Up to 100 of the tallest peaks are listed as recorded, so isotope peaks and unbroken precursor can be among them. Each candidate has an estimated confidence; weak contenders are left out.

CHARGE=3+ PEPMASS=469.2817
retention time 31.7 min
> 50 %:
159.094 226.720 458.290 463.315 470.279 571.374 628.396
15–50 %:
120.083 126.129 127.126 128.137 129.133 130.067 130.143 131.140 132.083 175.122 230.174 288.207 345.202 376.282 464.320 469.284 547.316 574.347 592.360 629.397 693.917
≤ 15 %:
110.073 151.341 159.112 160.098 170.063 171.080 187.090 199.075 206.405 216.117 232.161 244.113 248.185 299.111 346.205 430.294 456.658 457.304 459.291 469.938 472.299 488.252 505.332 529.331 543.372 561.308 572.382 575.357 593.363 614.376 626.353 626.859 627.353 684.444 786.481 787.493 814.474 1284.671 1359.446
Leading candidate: (tmt)-DLLGWESK(tmt), probability 99%
Mods: a TMT 6/10/11-plex tag on the N-terminus and a TMT 6/10/11-plex tag on K8 | Precursor error: +15.2 ppm | Explained intensity: 73% | Cleavages seen: 7 of 7 | Measured neutral mass: 1404.823 Da | Residues whose order the peaks leave open: none
Peak labels: y1 = 376.282; y2 = 463.315; y2^2 = 232.161; y3 = 592.360; b1 = 345.202; b2 = 458.290; b3 = 571.374; b4 = 628.396; b5 = 814.474; y3-H2O = 574.347; a2 = 430.294; a5 = 786.481; p^3 = 469.284; int GW-CO = 216.117; int GW = 244.113; int LLGW = 470.279; imm(W) = 159.094; whole tag = 230.174; reporter = 126.129; reporter = 127.126; reporter = 128.137; reporter = 129.133; reporter = 130.143; reporter = 131.140; imm(W) iso1 = 160.098; b1 iso1 = 346.205; b2 iso1 = 459.291; y2 iso1 = 464.320; b3 iso1 = 572.382; y3-H2O iso1 = 575.357; y3 iso1 = 593.363; b4 iso1 = 629.397; a5 iso1 = 787.493

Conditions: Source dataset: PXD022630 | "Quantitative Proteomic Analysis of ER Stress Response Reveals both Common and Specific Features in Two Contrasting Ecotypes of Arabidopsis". In terms of species, the sample is from Arabidopsis thaliana. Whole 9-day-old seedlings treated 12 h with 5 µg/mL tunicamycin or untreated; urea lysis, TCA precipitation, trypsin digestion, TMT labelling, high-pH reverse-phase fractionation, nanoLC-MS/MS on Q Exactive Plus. Conditions of this sample: material: whole seedlings. Proteins were cut into peptides with trypsin. How were the ions fragmented? By HCD.